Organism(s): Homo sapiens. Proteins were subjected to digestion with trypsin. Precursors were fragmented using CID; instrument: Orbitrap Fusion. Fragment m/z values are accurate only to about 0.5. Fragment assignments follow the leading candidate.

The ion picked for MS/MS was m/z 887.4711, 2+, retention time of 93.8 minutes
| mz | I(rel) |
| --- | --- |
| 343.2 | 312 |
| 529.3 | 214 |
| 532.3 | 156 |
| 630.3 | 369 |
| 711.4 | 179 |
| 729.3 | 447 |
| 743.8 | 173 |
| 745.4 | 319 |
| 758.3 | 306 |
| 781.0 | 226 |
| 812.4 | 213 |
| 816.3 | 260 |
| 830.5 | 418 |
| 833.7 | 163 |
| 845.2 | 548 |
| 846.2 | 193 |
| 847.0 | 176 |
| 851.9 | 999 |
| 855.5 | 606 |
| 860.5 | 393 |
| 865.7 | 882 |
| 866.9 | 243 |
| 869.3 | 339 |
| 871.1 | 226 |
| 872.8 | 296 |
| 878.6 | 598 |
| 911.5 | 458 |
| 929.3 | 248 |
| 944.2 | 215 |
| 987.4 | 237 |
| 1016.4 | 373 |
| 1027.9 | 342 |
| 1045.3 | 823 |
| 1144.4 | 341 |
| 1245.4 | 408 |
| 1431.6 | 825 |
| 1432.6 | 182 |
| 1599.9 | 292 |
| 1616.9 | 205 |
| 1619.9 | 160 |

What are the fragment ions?
y4 532.3 | y6 758.3 | y7 845.2 | y8 944.2 | y9 1045.3 | y10 1144.4 | y11 1245.4 | y12 1431.6 | b1 343.2 | b2 529.3 | b3 630.3 | b4 729.3 | b5 830.5 | b6 929.3 | b7 1016.4 | b12 1599.9 | b4-H2O 711.4 | b5-H2O 812.4 | b6-H2O 911.5 | precursor-H2O²⁺ 878.6 | y7+i 846.2 | y12+i 1432.6

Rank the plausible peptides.
(tmt)-IWTVTVSPEQNDR [very high, 99%]

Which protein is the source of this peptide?
(Lyso)-N-acylphosphatidylethanolamine lipase (ABHD4, Q8TB40), residues 56 to 68.

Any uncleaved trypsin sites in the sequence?
The peptide contains none.